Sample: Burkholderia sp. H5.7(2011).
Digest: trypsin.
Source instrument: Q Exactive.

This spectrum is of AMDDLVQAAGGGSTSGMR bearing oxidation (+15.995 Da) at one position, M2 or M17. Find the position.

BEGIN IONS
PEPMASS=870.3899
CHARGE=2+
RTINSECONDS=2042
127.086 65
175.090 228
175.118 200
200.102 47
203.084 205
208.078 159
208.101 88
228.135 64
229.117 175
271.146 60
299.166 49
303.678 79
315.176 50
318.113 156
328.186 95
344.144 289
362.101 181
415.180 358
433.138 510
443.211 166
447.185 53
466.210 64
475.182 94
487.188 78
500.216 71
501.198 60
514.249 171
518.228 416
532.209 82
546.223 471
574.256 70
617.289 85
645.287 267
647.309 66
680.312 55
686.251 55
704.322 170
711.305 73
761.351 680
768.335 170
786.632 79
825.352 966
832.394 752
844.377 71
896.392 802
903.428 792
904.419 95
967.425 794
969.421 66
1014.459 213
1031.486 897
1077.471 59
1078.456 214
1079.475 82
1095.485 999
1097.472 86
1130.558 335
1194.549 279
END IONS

The site is M17, and the peptide is written AMDDLVQAAGGGSTSGM(+15.99)R. M17, not M2, is consistent with y9 at 825.352, y10 at 896.392 and y12 at 1095.485.

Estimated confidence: near certain, 99%
Peak identities: y12 at 1095.49; y9 at 825.35; y12-CH4SO at 1031.49; y10 at 896.39; y11 at 967.43; y11-CH4SO at 903.43; y10-CH4SO at 832.39; y9-CH4SO at 761.35; b4 at 433.14; b5 at 546.22; a5 at 518.23; y13-CH4SO at 1130.56; int(DDL) at 344.14; y13 at 1194.55; b6 at 645.29; a2 at 175.09; y12-NH3 at 1078.46; b2 at 203.08; y1 at 175.12; int(MDD) at 362.10; int(DL) at 229.12; y8 at 768.34; int(DDLV) at 443.21; b3 at 318.11; int(DLV) at 328.19; int(MDDL) at 475.18; y7 at 711.31; b8 at 844.38; y7-CH4SO at 647.31; int(VQ) at 228.14; y4 at 466.21; y12-H2O at 1077.47; y3-CH4SO at 315.18; int(QA) at 200.10